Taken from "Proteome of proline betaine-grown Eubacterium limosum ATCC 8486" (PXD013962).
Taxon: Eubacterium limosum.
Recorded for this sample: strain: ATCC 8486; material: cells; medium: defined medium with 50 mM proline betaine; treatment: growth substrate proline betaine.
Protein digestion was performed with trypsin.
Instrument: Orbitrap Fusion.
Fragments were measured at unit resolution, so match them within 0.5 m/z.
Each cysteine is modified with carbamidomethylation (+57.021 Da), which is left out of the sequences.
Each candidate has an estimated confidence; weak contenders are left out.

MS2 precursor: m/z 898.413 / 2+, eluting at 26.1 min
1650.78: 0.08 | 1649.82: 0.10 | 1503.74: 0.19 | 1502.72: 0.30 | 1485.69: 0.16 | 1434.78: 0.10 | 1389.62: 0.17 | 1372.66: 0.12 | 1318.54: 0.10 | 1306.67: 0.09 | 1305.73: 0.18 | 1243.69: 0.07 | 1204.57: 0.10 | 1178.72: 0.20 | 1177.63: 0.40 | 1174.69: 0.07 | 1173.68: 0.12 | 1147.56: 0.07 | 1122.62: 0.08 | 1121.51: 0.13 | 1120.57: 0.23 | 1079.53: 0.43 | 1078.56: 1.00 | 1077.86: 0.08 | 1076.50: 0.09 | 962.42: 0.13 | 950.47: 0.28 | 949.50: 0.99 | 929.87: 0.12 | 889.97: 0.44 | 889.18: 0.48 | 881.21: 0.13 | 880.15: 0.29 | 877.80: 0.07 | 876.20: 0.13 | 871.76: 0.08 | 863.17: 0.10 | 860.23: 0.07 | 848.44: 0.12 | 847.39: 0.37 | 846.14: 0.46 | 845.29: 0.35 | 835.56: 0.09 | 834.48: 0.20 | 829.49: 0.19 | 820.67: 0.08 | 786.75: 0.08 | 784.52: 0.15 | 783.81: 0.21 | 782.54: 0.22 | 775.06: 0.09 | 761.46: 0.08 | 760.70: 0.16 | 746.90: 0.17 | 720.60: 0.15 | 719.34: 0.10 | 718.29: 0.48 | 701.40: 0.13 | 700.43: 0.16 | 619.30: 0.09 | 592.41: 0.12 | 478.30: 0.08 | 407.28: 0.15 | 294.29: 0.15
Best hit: TMEEQVEN[Deamidated]NQNAIFK
Assignment confidence: fairly high
Alternative assignments: TMEEQVENN[Deamidated]QNAIFK (very low)
The doubt is over which residue is modified.
Mods: deamidation on N8; Calculated monoisotopic mass: 1794.8094 Da; Intensity explained: 65%; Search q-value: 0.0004; Precursor neutral mass: 1794.811 Da; Residues the ladder does not order: T1-M2
Interpreted peaks under the best match: y2 294.29; y3 407.28; y4 478.30; y5 592.41; b5 619.30; b6-H2O 700.43; b6 718.29; b6 isotope 719.34; y6 720.60; y13(2+) 782.54; y7 834.48; y7 isotope 835.56; b7 847.39; b7 isotope 848.44; p-H2O(2+) 889.18; y8 949.50; y8 isotope 950.47; b8 962.42; b9 1076.50; y9 1078.56; y9 isotope 1079.53; y10 1177.63; y10 isotope 1178.72; b10 1204.57; y11 1305.73; y11 isotope 1306.67; b11 1318.54; b12-NH3 1372.66; b12 1389.62; y12 1434.78; b13-NH3 1485.69; b13 1502.72; b13 isotope 1503.74; b14 1649.82; b14 isotope 1650.78